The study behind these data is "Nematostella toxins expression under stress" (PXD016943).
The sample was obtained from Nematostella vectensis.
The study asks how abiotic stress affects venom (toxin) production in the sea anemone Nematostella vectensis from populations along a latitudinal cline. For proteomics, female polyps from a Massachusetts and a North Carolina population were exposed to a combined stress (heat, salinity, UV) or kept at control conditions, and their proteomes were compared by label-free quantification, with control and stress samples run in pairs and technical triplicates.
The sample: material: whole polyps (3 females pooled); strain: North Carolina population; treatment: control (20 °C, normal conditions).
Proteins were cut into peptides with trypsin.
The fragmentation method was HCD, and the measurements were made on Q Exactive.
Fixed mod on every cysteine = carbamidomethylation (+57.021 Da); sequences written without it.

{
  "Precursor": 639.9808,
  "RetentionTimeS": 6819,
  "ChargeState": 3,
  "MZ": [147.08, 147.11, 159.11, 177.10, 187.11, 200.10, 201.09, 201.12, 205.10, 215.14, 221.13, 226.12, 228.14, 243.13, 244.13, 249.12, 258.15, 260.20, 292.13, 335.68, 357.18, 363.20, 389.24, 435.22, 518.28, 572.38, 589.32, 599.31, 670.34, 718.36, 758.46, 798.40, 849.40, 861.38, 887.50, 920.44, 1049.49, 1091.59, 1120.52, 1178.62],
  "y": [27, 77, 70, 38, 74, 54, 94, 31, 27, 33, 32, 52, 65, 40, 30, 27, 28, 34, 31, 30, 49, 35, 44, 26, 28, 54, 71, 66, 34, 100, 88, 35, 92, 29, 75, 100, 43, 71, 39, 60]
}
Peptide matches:
  VQELEAQAEAMEAELEK - very high, 99%
Mods: none
Monoisotopic mass: 1916.9037 Da
Mass error: +8.8 ppm
Matched intensity: 54%
Cleavages seen: 13 of 16
Protein: Tropomyosin (NEMVEDRAFT_v1g237239, Q6S5G5)
Location: 204-220
Taxon: Nematostella vectensis
Neutral mass: 1916.921 Da
Explained peaks:
- y(1), 147.11
- int(AQ), 200.10
- int(EA), 201.09
- int(EL-CO), 215.14
- b(2), 228.14
- int(EL), 243.13
- y(2)-H2O, 258.15
- b(3), 357.18
- y(3), 389.24
- y(4), 518.28
- y(5), 589.32
- b(5), 599.31
- b(6), 670.34
- y(6), 718.36
- b(7), 798.40
- y(7), 849.40
- y(8), 920.44
- y(9), 1049.49
- y(10), 1120.52
Probable co-eluting peptide: VSGFEWAQIIK [z=2] - b(2) 187.11, b(3) 244.13, y(2) 260.20, y(5) 572.38, y(6) 758.46, y(7) 887.50, y(9) 1091.59, y(10) 1178.62